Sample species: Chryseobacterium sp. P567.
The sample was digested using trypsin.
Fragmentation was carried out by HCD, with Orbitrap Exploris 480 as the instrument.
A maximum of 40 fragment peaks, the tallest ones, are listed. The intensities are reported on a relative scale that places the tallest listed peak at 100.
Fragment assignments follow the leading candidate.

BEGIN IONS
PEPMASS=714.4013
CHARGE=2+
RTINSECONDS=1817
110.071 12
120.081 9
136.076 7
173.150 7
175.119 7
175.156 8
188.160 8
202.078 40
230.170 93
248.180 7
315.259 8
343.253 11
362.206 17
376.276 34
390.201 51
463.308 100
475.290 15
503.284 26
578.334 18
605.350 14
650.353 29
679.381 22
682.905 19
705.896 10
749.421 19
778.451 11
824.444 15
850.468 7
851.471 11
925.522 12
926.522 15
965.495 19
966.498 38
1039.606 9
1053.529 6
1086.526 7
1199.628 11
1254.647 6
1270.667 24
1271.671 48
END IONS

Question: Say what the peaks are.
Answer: y1 at 376.276 | y2 at 463.308 | y3 at 578.334 | y4 at 679.381 | y5 at 778.451 | y6 at 925.522 | b1 at 390.201 | b2 at 503.284 | b3 at 650.353 | b4 at 749.421 | b5 at 850.468 | b6 at 965.495 | a1 at 362.206 | a2 at 475.290 | Imm-F at 120.081 | intact tag at 230.170

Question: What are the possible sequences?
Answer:
* (+229.16)-C(+57.02)IFVTN(+0.98)SK(+229.16), 0.99